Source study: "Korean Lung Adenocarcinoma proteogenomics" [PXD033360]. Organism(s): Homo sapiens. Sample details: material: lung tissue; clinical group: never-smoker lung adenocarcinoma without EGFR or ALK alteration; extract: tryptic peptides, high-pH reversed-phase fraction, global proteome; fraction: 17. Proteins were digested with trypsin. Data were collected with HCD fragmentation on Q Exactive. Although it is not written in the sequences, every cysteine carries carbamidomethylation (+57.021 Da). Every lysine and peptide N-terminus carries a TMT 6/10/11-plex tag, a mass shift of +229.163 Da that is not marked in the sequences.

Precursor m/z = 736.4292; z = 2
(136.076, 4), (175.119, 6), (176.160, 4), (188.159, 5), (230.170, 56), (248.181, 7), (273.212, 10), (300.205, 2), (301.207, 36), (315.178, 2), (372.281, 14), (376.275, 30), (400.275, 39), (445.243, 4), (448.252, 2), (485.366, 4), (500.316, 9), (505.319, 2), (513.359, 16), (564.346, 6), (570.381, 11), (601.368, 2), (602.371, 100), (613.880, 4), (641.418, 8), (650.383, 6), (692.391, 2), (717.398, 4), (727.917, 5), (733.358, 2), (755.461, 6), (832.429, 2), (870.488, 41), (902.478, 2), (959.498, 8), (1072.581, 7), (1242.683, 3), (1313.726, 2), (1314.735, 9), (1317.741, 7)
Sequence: AVLGANDPEK
Estimated probability: 0.99
PTMs: only the fixed ones
Monoisotopic mass: 1470.8448 Da
Intensity explained: 81%
Backbone bonds with an ion: 9 of 9
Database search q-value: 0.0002
Organism: Homo sapiens
Marked peaks:
- 230.170: tag ion
- 273.212: a1
- 301.207: b1
- 372.281: a2
- 376.275: y1
- 400.275: b2
- 485.366: a3
- 505.319: y2
- 513.359: b3
- 570.381: b4
- 602.371: y3
- 641.418: b5
- 717.398: y4
- 727.917: prec-NH3++
- 755.461: b6
- 870.488: b7
- 902.478: y6
- 959.498: y7
- 1072.581: y8